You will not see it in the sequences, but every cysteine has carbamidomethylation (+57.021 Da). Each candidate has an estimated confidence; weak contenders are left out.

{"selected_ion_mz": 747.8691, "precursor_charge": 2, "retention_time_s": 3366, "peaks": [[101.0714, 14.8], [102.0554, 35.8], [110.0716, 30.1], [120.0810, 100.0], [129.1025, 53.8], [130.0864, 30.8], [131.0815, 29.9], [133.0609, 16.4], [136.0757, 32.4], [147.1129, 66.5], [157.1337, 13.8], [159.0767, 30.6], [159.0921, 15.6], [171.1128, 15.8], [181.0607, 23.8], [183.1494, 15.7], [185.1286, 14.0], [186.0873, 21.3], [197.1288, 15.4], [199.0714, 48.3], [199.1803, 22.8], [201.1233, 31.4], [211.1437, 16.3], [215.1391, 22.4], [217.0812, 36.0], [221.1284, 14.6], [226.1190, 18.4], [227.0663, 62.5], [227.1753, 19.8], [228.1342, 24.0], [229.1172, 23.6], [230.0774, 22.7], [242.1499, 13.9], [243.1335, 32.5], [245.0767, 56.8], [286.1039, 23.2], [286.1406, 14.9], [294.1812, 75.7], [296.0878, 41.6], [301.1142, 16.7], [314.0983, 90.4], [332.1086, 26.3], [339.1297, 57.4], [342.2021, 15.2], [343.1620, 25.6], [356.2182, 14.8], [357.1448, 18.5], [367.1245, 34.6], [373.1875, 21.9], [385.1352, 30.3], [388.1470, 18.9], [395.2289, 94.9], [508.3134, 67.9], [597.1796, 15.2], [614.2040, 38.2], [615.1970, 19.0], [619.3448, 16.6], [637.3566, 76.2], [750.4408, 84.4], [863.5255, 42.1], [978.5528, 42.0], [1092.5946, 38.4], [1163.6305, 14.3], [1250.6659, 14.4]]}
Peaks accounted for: y1 +K (147.1129), y2 +F (294.1812), y3 +T (395.2289), y4 +L (508.3134), y5 +E (637.3566), y6 +L (750.4408), y7 +L (863.5255), y8 +D (978.5528), y9 +N (1092.5946), y10 +A (1163.6305), y11 +S (1250.6659), b2 +ED (245.0767), b3 +S (332.1086), y1-H2O (129.1025), y1-NH3 (130.0864), y5-H2O (619.3448), b2-H2O (227.0663), b3-H2O (314.0983), b4-H2O (385.1352), b6-H2O (614.2040), a1 (102.0554), a2 (217.0812), internal-SA-CO (131.0815), internal-SA (159.0767), internal-AN (186.0873), internal-LT-H2O (197.1288), internal-LL-CO (199.1803), internal-DL-CO (201.1233), internal-LT (215.1391), internal-LL (227.1753), internal-DL (229.1172), internal-ND (230.0774), internal-LE (243.1335), internal-AND (301.1142), internal-DLL (342.2021), internal-NDL (343.1620), internal-LLE (356.2182), internal-DSAN (388.1470), immonium F (120.0810)
Top candidate: EDSANDLLELTFK
Est. probability: 99%
PTMs: none; Chemical formula: C65H103N15O25; Mass error: -0.9 ppm; Explained intensity: 73%; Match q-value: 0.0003; Source protein: [NU+] prion formation protein 1 (NEW1, Q08972); Position in protein: 296-308; Neutral mass: 1493.724 Da; Order not shown by the fragments: E1-D2

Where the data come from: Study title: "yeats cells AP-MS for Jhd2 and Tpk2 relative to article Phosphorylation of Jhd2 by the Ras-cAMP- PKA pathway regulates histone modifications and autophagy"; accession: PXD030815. The sample under study is from Saccharomyces cerevisiae. The sample: material: affinity-purified protein complexes from cell lysate; medium: YPD rich medium; time: grown to OD600 1.0; extract: anti-FLAG or IgG bead affinity purification, on-bead trypsin digest. Digestion: trypsin. Instrument: Q Exactive HF, HCD.